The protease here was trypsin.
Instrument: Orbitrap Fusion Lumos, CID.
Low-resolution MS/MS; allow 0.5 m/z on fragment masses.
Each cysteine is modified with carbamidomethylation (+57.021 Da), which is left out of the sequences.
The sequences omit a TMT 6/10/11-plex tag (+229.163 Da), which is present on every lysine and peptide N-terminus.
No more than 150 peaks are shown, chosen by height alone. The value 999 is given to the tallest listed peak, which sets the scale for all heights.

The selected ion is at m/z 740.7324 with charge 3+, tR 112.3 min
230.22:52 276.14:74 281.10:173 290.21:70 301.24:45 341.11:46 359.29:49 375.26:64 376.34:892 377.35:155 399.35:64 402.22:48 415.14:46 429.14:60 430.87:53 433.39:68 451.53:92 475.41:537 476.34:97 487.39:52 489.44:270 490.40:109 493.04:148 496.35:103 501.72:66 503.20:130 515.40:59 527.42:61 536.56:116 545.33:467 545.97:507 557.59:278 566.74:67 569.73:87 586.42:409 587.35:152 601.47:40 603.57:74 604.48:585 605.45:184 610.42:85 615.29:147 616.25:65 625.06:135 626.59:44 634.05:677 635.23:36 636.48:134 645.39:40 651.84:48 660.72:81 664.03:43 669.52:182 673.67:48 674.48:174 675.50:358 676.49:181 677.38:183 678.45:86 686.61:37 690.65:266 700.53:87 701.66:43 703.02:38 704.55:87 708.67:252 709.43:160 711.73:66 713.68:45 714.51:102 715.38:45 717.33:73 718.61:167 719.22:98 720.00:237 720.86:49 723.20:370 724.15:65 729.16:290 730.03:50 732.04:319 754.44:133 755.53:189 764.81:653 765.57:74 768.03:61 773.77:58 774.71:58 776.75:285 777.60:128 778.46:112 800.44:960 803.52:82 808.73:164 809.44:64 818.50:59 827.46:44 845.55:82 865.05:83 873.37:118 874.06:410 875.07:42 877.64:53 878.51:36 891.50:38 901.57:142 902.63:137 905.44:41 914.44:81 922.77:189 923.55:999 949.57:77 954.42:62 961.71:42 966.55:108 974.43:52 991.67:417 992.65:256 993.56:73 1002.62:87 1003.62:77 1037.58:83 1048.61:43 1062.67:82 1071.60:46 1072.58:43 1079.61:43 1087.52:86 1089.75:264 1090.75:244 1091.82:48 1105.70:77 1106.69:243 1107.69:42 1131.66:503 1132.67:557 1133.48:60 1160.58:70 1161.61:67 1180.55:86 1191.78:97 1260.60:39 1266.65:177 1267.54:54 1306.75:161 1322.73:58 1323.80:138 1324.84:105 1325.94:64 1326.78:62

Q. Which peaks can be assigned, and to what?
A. 359.29 = y1-17, 376.34 = y1, 377.35 = y1 isotope, 475.41 = y2, 476.34 = y2 isotope, 487.39 = b2, 545.33 = y8(2+), 586.42 = b3, 587.35 = b3 isotope, 604.48 = y3, 605.45 = y3 isotope, 660.72 = y10(2+), 675.50 = y4, 676.49 = y4 isotope, 723.20 = b11(2+), 754.44 = b5, 877.64 = y6, 878.51 = y6 isotope, 901.57 = b6, 992.65 = y7, 993.56 = y7 isotope, 1002.62 = b7, 1089.75 = y8, 1131.66 = b8

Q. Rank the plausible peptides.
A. QEVPAFTEPDTTAEVK - 99%

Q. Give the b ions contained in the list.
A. b2, b3, b5, b6, b7, b8 and b11.

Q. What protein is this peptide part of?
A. Activating signal cointegrator 1 (TRIP4, Q15650), residues 113 to 128.